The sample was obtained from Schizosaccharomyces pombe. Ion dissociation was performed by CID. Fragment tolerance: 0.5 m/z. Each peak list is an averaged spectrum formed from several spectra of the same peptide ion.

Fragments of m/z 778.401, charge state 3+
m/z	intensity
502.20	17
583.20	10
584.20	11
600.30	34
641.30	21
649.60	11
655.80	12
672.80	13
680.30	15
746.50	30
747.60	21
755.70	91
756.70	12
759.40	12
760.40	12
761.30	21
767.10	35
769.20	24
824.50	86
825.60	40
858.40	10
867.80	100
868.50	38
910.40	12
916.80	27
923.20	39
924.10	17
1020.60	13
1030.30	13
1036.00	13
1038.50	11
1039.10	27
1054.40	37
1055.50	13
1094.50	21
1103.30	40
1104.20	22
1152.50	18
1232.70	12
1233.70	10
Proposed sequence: KETIQPPEEVKTEPPQPEEK
Match probability: 90%
PTMs: none | Elemental formula: C102H165N25O37 | Monoisotopic mass: 2332.1798 Da | Taxon: Schizosaccharomyces pombe | Order not fixed by the main ion series: T3-Q5, P6-E9, V10-K11, T12-E13, P14-Q16, P17-K20
Ion assignments: 502.20 (y4), 600.30 (b5), 641.30 (y11^2), 680.30 (b6-NH3), 746.50 (b13-H2O^2), 755.70 (b13^2), 824.50 (y7), 825.60 (y7 13C), 867.80 (y15^2), 916.80 (b16^2), 1020.60 (b18-H2O^2), 1038.50 (y18^2), 1054.40 (y9), 1055.50 (y9 13C), 1103.30 (y19^2)